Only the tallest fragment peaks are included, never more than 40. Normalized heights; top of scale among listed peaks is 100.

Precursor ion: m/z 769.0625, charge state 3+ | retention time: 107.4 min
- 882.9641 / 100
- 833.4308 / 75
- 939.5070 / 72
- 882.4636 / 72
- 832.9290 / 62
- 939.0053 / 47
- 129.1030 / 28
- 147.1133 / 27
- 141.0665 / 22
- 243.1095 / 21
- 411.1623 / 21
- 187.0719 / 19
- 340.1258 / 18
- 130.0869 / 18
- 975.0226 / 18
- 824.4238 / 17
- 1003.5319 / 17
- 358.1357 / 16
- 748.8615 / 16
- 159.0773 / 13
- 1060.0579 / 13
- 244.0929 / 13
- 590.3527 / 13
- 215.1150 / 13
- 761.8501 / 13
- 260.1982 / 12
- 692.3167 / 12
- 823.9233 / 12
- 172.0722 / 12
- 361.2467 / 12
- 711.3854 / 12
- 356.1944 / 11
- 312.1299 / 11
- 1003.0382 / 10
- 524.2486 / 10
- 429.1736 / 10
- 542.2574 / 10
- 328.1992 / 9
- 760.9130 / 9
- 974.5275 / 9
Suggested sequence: AN[Deamidated]GGGALVENTTTGISRDTQTLK
Probability correct: 0.99
Runners-up: none found
Chemical formula: C94H161N29O38
Mass error: +4.3 ppm
Residues the ladder does not order: A1-N2, E9-N10, T11-D18, T19-Q20
Annotated peaks:
| m/z | ion |
|---|---|
| 129.1030 | y1-H2O |
| 130.0869 | y1-NH3 |
| 147.1133 | y1 |
| 159.0773 | a2 |
| 172.0722 | int. GGG |
| 187.0719 | b2 |
| 243.1095 | int. GGGA |
| 244.0929 | b3 |
| 260.1982 | y2 |
| 340.1258 | b5-H2O |
| 358.1357 | b5 |
| 361.2467 | y3 |
| 411.1623 | b6-H2O |
| 429.1736 | b6 |
| 524.2486 | b7-H2O |
| 542.2574 | b7 |
| 590.3527 | y5 |
| 711.3854 | y13^2 |
| 823.9233 | y15-H2O^2 |
| 824.4238 | y15-NH3^2 |
| 832.9290 | y15^2 |
| 833.4308 | y15^2 isotope |
| 882.4636 | y16^2 |
| 882.9641 | y16^2 isotope |
| 939.0053 | y17^2 |
| 939.5070 | y17^2 isotope |
| 974.5275 | y18^2 |
| 975.0226 | y18^2 isotope |
| 1003.0382 | y19^2 |
| 1003.5319 | y19^2 isotope |
| 1060.0579 | y21^2 |

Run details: Origin (species): Homo sapiens. Protease for the digest: trypsin. The data were collected using HCD fragmentation.